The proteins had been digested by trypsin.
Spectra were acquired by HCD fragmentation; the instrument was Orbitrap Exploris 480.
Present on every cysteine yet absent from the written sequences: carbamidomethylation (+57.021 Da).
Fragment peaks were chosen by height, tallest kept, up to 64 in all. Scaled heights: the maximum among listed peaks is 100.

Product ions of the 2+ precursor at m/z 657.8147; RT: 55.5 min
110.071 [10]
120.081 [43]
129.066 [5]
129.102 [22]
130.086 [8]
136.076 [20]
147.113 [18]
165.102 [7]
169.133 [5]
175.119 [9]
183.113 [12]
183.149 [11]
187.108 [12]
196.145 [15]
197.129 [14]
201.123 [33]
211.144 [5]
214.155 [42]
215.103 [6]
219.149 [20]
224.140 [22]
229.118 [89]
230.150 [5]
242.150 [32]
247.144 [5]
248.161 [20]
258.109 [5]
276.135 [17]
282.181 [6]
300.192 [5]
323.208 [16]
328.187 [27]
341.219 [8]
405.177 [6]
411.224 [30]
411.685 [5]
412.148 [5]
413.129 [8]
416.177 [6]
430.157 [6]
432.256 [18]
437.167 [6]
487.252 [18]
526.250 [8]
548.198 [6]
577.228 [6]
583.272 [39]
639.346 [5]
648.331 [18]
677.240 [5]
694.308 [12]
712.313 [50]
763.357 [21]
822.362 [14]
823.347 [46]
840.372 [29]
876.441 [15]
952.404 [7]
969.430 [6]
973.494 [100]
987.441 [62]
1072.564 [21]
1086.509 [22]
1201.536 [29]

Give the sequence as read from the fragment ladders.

The precursor at m/z 657.8147 with charge 2+ has a neutral mass of 1313.615 Da.

In the y series, reading runs from the C-terminus and begins at water plus a proton (19.018):
y1 147.113: +128.095 = K
y2 248.161: +101.048 = T
y3 411.224: +163.063 = Y
y4 526.250: +115.026 = D
y5 583.272: +57.022 = G
y6 712.313: +129.041 = E
y7 840.372: +128.059 = Q
y8 987.441: +147.069 = F
y9 1086.509: +99.068 = V
y10 1201.536: +115.027 = D
Last y ion to whole peptide (MH+): 113.09 = L/I

b ladder (N-terminus first), start = proton (1.007):
b2 229.118: +228.111 = a mass that would fit D + L/I, or E + V, or M + P
b3 328.187: +99.069 = V

The matched peptide is IDVFQEGDYTK, calculated mass 1313.614 Da. Caveat: nothing in these steps tells L from I.

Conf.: 0.99
Peaks accounted for:
m/z 120.08: immonium F
m/z 129.10: y1-H2O
m/z 130.09: y1-NH3
m/z 136.08: immonium Y
m/z 147.11: y1
m/z 187.11: internal DV-CO
m/z 201.12: a2
m/z 215.10: internal DV
m/z 219.15: internal VF-CO
m/z 229.12: b2
m/z 230.15: y2-H2O
m/z 247.14: internal VF
m/z 248.16: y2
m/z 258.11: internal QE
m/z 276.14: internal FQ
m/z 300.19: a3
m/z 328.19: b3
m/z 405.18: internal FQE
m/z 411.22: y3
m/z 411.69: y7-H2O++
m/z 430.16: internal QEGD
m/z 437.17: internal GDYT
m/z 526.25: y4
m/z 583.27: y5
m/z 694.31: y6-H2O
m/z 712.31: y6
m/z 822.36: y7-H2O
m/z 823.35: y7-NH3
m/z 840.37: y7
m/z 969.43: y8-H2O
m/z 987.44: y8
m/z 1086.51: y9
m/z 1201.54: y10